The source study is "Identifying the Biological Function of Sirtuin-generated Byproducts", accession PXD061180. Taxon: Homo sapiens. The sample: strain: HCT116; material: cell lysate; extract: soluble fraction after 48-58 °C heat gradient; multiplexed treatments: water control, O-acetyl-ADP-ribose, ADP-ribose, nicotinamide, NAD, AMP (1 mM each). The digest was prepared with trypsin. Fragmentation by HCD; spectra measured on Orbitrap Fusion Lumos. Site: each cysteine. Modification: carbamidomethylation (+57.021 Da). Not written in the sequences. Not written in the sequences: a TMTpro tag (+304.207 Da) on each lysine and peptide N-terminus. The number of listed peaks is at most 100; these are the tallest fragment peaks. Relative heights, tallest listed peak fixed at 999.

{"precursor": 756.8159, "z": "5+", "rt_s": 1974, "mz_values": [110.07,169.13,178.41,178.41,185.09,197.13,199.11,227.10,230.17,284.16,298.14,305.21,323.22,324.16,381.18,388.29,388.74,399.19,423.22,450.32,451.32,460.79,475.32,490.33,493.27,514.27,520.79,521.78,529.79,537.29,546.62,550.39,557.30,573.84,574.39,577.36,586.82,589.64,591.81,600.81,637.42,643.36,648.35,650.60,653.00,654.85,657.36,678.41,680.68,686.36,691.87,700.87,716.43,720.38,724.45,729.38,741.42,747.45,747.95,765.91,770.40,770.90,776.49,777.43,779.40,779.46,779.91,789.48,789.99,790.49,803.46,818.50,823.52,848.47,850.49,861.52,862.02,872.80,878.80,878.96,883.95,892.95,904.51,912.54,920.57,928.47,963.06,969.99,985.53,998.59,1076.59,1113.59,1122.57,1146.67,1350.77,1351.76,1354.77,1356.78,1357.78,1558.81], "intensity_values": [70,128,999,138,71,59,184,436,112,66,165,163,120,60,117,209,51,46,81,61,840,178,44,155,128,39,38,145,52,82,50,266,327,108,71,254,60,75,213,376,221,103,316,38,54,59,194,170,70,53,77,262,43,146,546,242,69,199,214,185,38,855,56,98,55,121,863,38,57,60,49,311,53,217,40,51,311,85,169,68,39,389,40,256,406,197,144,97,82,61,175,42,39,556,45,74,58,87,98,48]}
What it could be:
#1 ETLEAHGASISGTPEATTSGKPEPVSSVK, 99%
Mods: only the fixed ones
Formula: C145[13C]21H274N36[15N]6O56
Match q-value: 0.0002
Protein match: G protein-regulated inducer of neurite outgrowth 1 (GPRIN1, Q7Z2K8)
Annotation:
| m/z | ion |
|---|---|
| 110.07 | immonium H |
| 169.13 | internal PV-CO |
| 197.13 | internal PV |
| 199.11 | internal TP |
| 227.10 | internal PE |
| 284.16 | internal PVS |
| 298.14 | internal PEA |
| 305.21 | cleaved tag |
| 324.16 | internal PEP |
| 399.19 | internal TPEA |
| 423.22 | internal PEPV |
| 451.32 | y1 |
| 460.79 | y6^2+ |
| 490.33 | internal GK |
| 493.27 | b6^2+ |
| 521.78 | b7^2+ |
| 550.39 | y2 |
| 557.30 | b8^2+ |
| 573.84 | y8^2+ |
| 577.36 | internal SGK |
| 591.81 | b9-H2O^2+ |
| 600.81 | b9^2+ |
| 637.42 | y3 |
| 648.35 | b10-H2O^2+ |
| 657.36 | b10^2+ |
| 678.41 | internal TSGK |
| 691.87 | b11-H2O^2+ |
| 700.87 | b11^2+ |
| 716.43 | internal GKPE |
| 720.38 | b12-H2O^2+ |
| 724.45 | y4 |
| 729.38 | b12^2+ |
| 741.42 | y16^3+ |
| 770.90 | b13-H2O^2+ |
| 777.43 | b4 |
| 779.91 | b13^2+ |
| 789.99 | y9^2+ |
| 790.49 | y9^2+ isotope |
| 818.50 | y10^2+ |
| 823.52 | y5 |
| 848.47 | b5 |
| 862.02 | y11^2+ |
| 878.80 | b21^3+ |
| 883.95 | b15-H2O^2+ |
| 892.95 | b15^2+ |
| 912.54 | y12^2+ |
| 920.57 | y6 |
| 928.47 | b16^2+ |
| 963.06 | y13^2+ |
| 969.99 | b17-H2O^2+ |
| 985.53 | b6 |
| 998.59 | y14^2+ |
| 1113.59 | b8 |
| 1146.67 | y8 |
| 1558.81 | b13 |